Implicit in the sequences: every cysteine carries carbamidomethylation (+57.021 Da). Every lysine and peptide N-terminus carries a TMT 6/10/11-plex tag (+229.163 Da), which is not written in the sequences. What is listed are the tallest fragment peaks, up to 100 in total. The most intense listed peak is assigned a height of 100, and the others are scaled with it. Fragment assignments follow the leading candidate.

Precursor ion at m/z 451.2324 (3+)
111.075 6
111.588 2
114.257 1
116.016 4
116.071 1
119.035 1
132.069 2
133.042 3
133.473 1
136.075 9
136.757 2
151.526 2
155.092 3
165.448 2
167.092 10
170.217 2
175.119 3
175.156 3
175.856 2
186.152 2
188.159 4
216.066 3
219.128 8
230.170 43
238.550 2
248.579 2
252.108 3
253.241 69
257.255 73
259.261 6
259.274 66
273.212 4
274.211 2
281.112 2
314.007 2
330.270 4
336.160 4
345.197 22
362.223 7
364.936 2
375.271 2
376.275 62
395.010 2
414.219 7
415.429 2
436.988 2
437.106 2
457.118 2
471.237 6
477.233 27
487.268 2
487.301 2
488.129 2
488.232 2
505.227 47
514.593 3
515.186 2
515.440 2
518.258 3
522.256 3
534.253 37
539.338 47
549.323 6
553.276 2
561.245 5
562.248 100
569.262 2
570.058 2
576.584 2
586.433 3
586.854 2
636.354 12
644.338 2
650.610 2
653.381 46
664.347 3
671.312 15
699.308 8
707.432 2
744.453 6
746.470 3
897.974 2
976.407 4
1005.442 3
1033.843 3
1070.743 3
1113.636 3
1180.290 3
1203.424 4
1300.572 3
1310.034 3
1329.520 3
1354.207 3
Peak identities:
ion	m/z
immonium C(cam)	133.042
immonium Y	136.075
tag ion	230.170
int(HN)	252.108
b1	345.197
y1	376.275
a2	477.233
b2	505.227
a3	534.253
y2	539.338
b3	562.248
y3-17	636.354
y3	653.381
a4	671.312
b4	699.308
b6	976.407
Putative peptide: DCGHNYK
Posterior probability: 95%
Mods: only the fixed ones
Chemical formula: C52[13C]8H92N14[15N]2O17S
Monoisotopic mass: 1350.6756 Da
Matched intensity: 53%
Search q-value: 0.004
Protein match: UBC core domain-containing protein (MGAL_10B037495, A0A8B6EK71)
Species: Mytilus galloprovincialis
Neutral mass: 1350.675 Da
Residues the ladder does not order: none

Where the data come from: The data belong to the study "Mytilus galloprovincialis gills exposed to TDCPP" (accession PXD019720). This one is from Mytilus galloprovincialis. Conditions of this sample: run type: fraction series; material: gills; mixed conditions: control, solvent control (acetone) and TDCPP 10 µg/L at 7 and 28 days; extract: high pH reversed-phase peptide fraction; fraction: fraction 3. The digest was prepared with trypsin. The data come from LTQ Orbitrap Elite.